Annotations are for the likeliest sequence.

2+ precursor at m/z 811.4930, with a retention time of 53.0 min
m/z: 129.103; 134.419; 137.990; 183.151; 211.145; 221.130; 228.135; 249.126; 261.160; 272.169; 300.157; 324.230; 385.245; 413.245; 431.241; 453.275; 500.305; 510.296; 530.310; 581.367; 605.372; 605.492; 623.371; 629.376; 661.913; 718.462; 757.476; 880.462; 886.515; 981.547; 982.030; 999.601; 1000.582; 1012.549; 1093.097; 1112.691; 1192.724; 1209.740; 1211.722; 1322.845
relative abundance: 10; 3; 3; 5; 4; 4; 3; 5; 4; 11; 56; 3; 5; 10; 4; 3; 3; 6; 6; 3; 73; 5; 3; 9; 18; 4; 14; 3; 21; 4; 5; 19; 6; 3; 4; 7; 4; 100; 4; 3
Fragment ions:
y_4+	431.241
y_5+ +V	530.310
y_6+ +V	629.376
y_7+ +K	757.476
y_8+ +E	886.515
y_9+ +L	999.601
y_9++	500.305
y_10+ +I	1112.691
y_11+ +P	1209.740
y_11++	605.372
y_12+ +L	1322.845
y_12++	661.913
y_13++ +I	718.462
b_3+ +ADI	300.157
b_4+ +L	413.245
b_5+ +P	510.296
b_6+ +I	623.371
y_11-NH3+	1192.724
a_4+	385.245
internal LP-CO	183.151
internal LP	211.145
internal VQ	228.135
internal ILP	324.230
internal PILE	453.275
internal PILEK	581.367
Shortlist:
1. ADILPILEKVVQAGR, probability 99%
Mods: none | Elemental formula: C73H128N20O21 | Theoretical neutral mass: 1620.9563 Da | Mass error: +9.3 ppm | Bonds covered: 10 of 14 | Protein: Chaperonin GroEL (groEL, A0A8S0XW11) | Organism: Acididesulfobacillus acetoxydans | Cleavage: one end was not made by the enzyme | Residues whose order the peaks leave open: A1-D2, Q12-R15

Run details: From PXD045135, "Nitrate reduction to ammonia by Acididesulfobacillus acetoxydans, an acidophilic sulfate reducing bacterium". Sample origin: Acididesulfobacillus acetoxydans. Experimental condition: strain: DSM 29876; material: cells; medium: anoxic basal medium with glycerol and yeast extract; time: mid-exponential phase; treatment: nitrate as electron acceptor (20 mM nitrate). Cleaved with trypsin. Data were collected with HCD fragmentation on Orbitrap Exploris 480.